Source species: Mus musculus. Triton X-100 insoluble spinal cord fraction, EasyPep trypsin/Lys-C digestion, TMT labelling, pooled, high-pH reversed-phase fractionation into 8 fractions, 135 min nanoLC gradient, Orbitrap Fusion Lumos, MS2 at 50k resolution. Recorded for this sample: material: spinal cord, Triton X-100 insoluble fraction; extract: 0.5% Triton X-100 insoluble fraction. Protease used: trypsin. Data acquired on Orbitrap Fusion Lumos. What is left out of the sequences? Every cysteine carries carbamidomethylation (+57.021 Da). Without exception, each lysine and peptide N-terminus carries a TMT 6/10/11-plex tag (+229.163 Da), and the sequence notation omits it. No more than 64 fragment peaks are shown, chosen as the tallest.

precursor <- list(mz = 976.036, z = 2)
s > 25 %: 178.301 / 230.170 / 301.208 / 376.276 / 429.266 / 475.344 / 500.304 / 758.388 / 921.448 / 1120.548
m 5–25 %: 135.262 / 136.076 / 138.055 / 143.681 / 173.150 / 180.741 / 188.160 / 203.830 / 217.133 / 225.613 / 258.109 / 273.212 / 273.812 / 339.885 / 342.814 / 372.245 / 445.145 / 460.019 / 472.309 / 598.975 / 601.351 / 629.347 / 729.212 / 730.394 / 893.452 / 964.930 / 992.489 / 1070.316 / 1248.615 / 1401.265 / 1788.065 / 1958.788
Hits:
1. AAGAEEYAQQEVVK: secure
Mods: only the fixed ones; Elemental formula: C80[13C]8H141N19[15N]2O28; Explained intensity: 69%; Bond coverage: 12 of 13; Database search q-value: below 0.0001; Protein: 2',3'-cyclic-nucleotide 3'-phosphodiesterase (Cnp, P16330); Residues: 261-274; Observed mass: 1950.057 Da; Order not fixed by the main ion series: E11-V12
Peak identities: immonium Y (136.076) | cleaved tag (230.170) | int. QE (258.109) | a1 (273.212) | b1 (301.208) | b2 (372.245) | y1 (376.276) | b3 (429.266) | a4 (472.309) | y2 (475.344) | b4 (500.304) | a5 (601.351) | b5 (629.347) | a6 (730.394) | b6 (758.388) | a7 (893.452) | b7 (921.448) | b8 (992.489) | b9 (1120.548) | b10 (1248.615)